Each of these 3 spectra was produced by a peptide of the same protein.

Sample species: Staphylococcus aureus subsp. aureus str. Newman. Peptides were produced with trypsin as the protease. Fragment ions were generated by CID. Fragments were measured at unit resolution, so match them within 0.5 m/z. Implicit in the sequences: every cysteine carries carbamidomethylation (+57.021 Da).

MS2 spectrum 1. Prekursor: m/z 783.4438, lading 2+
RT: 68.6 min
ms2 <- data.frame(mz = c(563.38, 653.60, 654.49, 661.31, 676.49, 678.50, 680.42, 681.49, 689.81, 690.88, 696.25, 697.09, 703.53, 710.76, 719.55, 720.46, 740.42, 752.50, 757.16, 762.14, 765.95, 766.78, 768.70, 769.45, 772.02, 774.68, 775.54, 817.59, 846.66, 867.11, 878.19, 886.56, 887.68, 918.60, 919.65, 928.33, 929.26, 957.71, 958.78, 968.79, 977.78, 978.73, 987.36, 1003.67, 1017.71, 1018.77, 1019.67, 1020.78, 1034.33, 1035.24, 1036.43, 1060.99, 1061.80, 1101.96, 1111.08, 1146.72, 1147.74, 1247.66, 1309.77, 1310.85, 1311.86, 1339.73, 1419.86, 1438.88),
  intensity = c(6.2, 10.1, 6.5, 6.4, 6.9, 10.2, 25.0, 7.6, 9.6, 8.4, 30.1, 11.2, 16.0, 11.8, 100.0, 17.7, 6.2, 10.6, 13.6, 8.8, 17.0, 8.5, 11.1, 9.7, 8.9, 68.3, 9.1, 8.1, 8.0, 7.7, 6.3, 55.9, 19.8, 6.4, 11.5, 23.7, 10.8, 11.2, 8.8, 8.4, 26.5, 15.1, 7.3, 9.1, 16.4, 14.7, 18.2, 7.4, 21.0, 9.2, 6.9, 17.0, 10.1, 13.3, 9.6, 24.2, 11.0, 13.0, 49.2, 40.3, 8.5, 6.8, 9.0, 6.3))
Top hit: KKYEMPIIMLTAK
Estimated confidence: 0.99
Close rivals: n/a
Assigned peaks: y5 = 563.38, y6 = 676.49, b5 = 680.42, b5+i = 681.49, y12^2 = 719.55, p-H2O^2 = 774.68, y8 = 886.56, y8+i = 887.68, b8 = 1003.67, y9 = 1017.71, y10 = 1146.72, y10+i = 1147.74, b10 = 1247.66, y11 = 1309.77, y11+i = 1310.85, b12 = 1419.86

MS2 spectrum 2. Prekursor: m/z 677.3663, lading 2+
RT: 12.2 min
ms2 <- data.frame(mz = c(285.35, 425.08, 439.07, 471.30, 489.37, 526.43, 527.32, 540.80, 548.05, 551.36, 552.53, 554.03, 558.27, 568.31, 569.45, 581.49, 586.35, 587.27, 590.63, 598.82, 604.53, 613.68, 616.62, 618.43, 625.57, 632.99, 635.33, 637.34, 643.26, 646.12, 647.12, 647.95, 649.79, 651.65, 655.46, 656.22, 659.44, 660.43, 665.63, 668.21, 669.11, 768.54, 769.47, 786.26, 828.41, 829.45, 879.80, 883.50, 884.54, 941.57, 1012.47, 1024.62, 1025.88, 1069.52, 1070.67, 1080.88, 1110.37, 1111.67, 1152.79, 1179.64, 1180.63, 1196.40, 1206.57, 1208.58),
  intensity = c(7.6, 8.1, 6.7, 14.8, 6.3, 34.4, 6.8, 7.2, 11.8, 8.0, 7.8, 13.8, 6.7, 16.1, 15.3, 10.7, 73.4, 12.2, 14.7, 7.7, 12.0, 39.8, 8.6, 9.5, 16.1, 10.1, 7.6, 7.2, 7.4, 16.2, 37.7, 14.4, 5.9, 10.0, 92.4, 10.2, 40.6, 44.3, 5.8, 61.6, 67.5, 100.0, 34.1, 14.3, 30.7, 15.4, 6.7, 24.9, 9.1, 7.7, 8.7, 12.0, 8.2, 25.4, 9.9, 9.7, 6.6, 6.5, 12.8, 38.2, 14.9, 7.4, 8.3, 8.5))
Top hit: KRGEDIELTHR
Estimated confidence: 0.99
Close rivals: n/a
Assigned peaks: b2 = 285.35, b4 = 471.30, y4 = 526.43, y4+i = 527.32, a5 = 558.27, b5-H2O = 568.31, b5 = 586.35, b5+i = 587.27, y10-H2O^2 = 604.53, y10^2 = 613.68, y5-H2O = 637.34, y5 = 655.46, p-H2O^2 = 668.21, y6 = 768.54, y6+i = 769.47, b7 = 828.41, b7+i = 829.45, y7 = 883.50, y7+i = 884.54, b8 = 941.57, y8 = 1012.47, b9-H2O = 1024.62, y9 = 1069.52, y9+i = 1070.67, b10 = 1179.64, b10+i = 1180.63

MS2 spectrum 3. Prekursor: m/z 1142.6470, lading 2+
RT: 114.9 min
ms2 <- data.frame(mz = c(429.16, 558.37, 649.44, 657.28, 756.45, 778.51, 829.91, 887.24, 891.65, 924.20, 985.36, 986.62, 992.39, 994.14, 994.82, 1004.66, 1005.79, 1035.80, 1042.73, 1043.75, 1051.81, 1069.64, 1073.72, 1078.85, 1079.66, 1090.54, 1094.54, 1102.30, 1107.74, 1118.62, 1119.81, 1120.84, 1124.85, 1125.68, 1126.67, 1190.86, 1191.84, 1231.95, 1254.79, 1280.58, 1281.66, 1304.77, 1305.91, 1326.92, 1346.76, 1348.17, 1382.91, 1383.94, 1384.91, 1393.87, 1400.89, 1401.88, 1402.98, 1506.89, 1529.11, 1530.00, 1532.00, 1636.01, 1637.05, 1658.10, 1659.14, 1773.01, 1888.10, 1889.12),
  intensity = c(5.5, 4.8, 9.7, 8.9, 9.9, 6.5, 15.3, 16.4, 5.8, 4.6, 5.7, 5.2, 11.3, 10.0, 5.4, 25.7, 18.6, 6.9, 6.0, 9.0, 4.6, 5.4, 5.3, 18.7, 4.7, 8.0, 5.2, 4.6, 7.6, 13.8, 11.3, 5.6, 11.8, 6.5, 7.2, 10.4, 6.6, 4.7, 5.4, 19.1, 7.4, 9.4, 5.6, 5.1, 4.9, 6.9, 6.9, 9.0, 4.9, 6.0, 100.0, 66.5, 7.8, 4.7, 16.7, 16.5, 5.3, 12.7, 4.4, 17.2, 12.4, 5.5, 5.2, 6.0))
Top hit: VVVVDDEKPIADILEFNLKK
Estimated confidence: 0.99
Close rivals: n/a
Assigned peaks: y5 = 649.44, b7 = 756.45, y6 = 778.51, y14^2 = 829.91, y15^2 = 887.24, y7 = 891.65, y8-H2O = 986.62, y17^2 = 994.14, y8 = 1004.66, y8+i = 1005.79, y18^2 = 1043.75, b10 = 1094.54, y10 = 1190.86, y10+i = 1191.84, b12 = 1280.58, b12+i = 1281.66, y12-H2O = 1382.91, y12-NH3 = 1383.94, y12-NH3+i = 1384.91, b13 = 1393.87, y12 = 1400.89, y12+i = 1401.88, b14 = 1506.89, y13 = 1529.11, y13+i = 1530.00, b15 = 1636.01, b15+i = 1637.05, y14 = 1658.10, y14+i = 1659.14, y15 = 1773.01, y16 = 1888.10, y16+i = 1889.12

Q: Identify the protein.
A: Transcriptional regulatory protein WalR (walR, A6QD57).

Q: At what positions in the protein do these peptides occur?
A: VVVVDDEKPIADILEFNLKK (5-24), KKYEMPIIMLTAK (70-82), KRGEDIELTHR (151-161).

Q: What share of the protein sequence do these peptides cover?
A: Coverage 19% (44/233 residues).